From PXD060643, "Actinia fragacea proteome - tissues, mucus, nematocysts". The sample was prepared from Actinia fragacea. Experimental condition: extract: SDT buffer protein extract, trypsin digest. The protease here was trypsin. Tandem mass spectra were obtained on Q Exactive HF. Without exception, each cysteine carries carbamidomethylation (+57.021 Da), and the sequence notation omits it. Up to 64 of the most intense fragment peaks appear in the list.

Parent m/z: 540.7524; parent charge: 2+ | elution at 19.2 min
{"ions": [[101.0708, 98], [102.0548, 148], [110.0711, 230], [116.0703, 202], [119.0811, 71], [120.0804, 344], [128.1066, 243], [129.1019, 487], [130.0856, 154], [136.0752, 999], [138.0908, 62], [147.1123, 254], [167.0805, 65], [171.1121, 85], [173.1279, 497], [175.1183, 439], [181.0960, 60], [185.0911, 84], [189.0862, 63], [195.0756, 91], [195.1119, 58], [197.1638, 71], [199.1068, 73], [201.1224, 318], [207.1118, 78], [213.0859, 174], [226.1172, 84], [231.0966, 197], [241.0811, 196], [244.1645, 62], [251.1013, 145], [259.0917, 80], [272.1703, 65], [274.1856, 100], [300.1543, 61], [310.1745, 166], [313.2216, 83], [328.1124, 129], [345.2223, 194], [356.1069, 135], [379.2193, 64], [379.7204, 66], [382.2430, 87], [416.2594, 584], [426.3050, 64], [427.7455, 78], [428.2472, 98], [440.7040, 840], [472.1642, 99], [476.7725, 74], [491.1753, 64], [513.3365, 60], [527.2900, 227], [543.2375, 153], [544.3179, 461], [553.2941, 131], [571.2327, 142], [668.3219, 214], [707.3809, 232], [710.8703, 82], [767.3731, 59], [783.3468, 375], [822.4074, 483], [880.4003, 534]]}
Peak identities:
101.0708  imm. Q
102.0548  a1
136.0752  imm. Y
175.1183  y1
231.0966  a2
241.0811  b2-H2O
259.0917  b2
274.1856  y2
345.2223  y3
356.1069  b3-H2O
416.2594  y4
527.2900  y5-NH3
544.3179  y5
707.3809  y6
822.4074  y7
Best match: EEDYQAAVR (prob. 99%)
Chemical formula: C45H69N13O18 | Error: +1.8 ppm | Matched intensity: 37% | Neutral mass: 1079.490 Da | Residues the ladder does not order: none